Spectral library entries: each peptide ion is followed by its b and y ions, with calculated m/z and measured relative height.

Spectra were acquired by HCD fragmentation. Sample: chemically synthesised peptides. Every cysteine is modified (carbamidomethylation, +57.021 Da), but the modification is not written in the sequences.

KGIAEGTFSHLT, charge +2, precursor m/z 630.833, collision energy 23
120.066/1% y1
233.150/5% y2
299.208/3% b3
370.245/2% b4
457.241/2% y4
499.287/3% b5
514.762/74% b10 2+
571.304/100% b11 2+
604.309/1% y5
762.378/3% y7
804.425/2% b8
891.457/9% b9
962.458/3% y9
1028.516/6% b10
1132.563/5% y11

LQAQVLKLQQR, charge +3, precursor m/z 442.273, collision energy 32
175.119/14% y1
242.150/36% b2
303.178/12% y2
313.187/6% b3
336.711/19% y5 2+
393.253/21% y6 2+
431.236/36% y3
441.246/2% b4
442.787/26% y7 2+
506.817/16% y8 2+
540.314/2% b5
542.335/100% y9 2+
544.320/89% y4
606.365/23% y10 2+
672.415/83% y5
781.493/1% b7
785.499/83% y6
884.568/45% y7
1012.626/8% y8

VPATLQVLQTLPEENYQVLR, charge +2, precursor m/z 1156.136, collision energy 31
175.119/8% y1
197.128/7% b2
268.166/6% b3
288.203/5% y2
369.213/13% b4
387.271/4% y3
482.297/10% b5
515.330/3% y4
610.356/50% b6
678.393/4% y5
709.424/27% b7
792.436/9% y6
822.508/11% b8
921.479/7% y7
950.567/7% b9
1050.521/1% y8
1051.615/4% b10
1147.574/100% y9
1164.699/1% b11
1260.658/27% y10
1361.706/36% y11
1489.765/33% y12
1602.849/42% y13
1701.917/17% y14
1829.976/11% y15
1943.060/2% y16

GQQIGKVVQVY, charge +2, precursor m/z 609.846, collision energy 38
182.081/100% y1
186.087/92% b2
281.150/30% y2
314.146/91% b3
427.230/19% b4
484.251/8% b5
612.346/12% b6
711.415/58% b7
735.440/13% y6
792.461/19% y7
810.483/35% b8
905.545/8% y8
938.542/19% b9